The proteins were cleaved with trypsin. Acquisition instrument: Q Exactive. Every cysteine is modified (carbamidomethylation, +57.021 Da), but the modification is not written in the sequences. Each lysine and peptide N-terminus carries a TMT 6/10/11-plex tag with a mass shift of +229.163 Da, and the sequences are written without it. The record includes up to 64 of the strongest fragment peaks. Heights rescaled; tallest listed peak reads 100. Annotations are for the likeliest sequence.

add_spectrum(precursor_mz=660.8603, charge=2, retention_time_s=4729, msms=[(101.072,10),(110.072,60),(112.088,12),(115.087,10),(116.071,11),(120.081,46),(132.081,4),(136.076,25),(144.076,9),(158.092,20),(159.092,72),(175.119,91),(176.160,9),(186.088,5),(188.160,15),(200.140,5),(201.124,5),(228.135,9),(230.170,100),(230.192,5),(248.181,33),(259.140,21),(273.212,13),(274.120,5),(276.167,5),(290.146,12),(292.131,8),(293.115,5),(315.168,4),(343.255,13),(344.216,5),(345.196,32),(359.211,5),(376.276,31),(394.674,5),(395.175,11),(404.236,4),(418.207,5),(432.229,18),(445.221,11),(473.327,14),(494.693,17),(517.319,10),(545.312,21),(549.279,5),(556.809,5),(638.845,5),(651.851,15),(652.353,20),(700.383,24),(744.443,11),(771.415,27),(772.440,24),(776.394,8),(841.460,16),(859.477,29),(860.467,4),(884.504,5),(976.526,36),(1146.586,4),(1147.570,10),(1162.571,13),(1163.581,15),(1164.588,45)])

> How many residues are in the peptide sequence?
9 residues.

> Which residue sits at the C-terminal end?
Arginine, i.e. R.

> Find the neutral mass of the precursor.
1319.706 Da, where the mass equals 2 times (m/z − 1.00728).

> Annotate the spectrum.
112.088 = immonium R-NH3; 158.092 = y(1)-NH3; 159.092 = immonium W; 175.119 = y(1); 200.140 = internal-LN-CO; 201.124 = internal-SL; 228.135 = internal-LN; 230.170 = whole tag; 259.140 = y(2)-NH3; 274.120 = internal-SW; 276.167 = y(2); 315.168 = internal-SLN; 345.196 = b(1); 404.236 = a(2); 432.229 = b(2); 445.221 = y(3)-NH3; 517.319 = a(3); 545.312 = b(3); 549.279 = y(4); 651.851 = parent-H2O 2+; 652.353 = parent-NH3 2+; 744.443 = a(5); 772.440 = b(5); 776.394 = y(6); 841.460 = b(6)-H2O; 859.477 = b(6); 976.526 = y(8); 1146.586 = b(8)

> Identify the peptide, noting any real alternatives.
DSLNISWTR [firm, 99%]

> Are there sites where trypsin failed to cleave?
Missed cleavages: none.